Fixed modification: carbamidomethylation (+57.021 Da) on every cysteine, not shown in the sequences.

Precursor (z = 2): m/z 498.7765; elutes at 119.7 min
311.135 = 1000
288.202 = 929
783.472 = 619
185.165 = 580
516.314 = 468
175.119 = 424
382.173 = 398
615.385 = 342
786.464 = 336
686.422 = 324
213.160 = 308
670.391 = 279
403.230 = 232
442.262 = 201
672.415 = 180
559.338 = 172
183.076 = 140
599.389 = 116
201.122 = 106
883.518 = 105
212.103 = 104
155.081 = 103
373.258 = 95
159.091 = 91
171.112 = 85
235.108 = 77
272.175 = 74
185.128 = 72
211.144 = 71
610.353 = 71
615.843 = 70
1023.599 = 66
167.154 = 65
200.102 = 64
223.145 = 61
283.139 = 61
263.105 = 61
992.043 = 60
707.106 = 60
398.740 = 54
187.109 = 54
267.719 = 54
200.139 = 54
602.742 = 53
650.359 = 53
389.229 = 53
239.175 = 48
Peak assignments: b3+ 311.14, y2+ 288.20, VL-CO internal 185.17, y4+ 516.31, y1+ 175.12, b4+ 382.17, y5+ 615.39, y6+ 686.42, VL internal 213.16, y3+ 403.23, b2+ 183.08, a2+ 155.08, AV internal 171.11, AQ internal 200.10, a3+ 283.14, y7-H2O++ 398.74
Ranking:
#1 (pyro)-QAQAVLDLR (firm, 99%)
Calculated monoisotopic mass: 995.5400 Da | Intensity explained: 61% | Species: Aquifex aeolicus | Measured neutral mass: 995.538 Da | Residues the ladder does not order: Q1-A2

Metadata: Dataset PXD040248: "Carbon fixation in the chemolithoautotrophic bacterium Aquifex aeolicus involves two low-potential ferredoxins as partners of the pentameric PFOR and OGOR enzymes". Organism: Aquifex aeolicus. Recorded for this sample: strain: VF5; material: cells; medium: SME mineral medium with thiosulfate under H2/CO2; time: late exponential phase; extract: total protein extract (5% SDS), S-Trap digestion. The protease used was trypsin. The fragmentation method was HCD, and the measurements were made on Q Exactive.